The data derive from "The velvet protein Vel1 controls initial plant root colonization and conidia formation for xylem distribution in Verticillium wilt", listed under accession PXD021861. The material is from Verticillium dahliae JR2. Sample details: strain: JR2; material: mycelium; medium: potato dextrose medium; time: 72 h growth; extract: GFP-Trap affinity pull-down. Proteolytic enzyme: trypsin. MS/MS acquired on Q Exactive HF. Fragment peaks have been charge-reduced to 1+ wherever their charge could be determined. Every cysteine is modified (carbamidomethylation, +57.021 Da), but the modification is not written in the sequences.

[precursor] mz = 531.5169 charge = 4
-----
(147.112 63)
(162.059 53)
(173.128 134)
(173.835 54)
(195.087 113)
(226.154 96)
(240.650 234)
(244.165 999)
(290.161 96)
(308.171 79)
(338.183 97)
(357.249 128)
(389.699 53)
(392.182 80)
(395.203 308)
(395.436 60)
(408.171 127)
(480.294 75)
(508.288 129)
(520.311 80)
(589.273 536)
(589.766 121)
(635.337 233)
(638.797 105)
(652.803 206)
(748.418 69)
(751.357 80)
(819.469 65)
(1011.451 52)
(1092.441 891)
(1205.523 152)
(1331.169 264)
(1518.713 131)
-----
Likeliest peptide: SLHGLPGDYNLVALDYLPK plus a calcium ion in place of two protons (+37.947 Da), site not determined (confidence 0.90)
Precursor neutral mass: 2122.038 Da
What each peak is: 244.165 y2; 1092.441 b10; 395.203 b4; 635.337 y5; 652.803 b12^2+; 1205.523 b11; 173.128 a2; 1518.713 y13; 508.288 b5; 357.249 y3; 408.171 b8^2+; 195.087 internal HG; 338.183 b3; 226.154 y2-18; 392.182 internal LDY; 520.311 y4; 308.171 internal LHG; 480.294 a5; 748.418 y6; 147.112 y1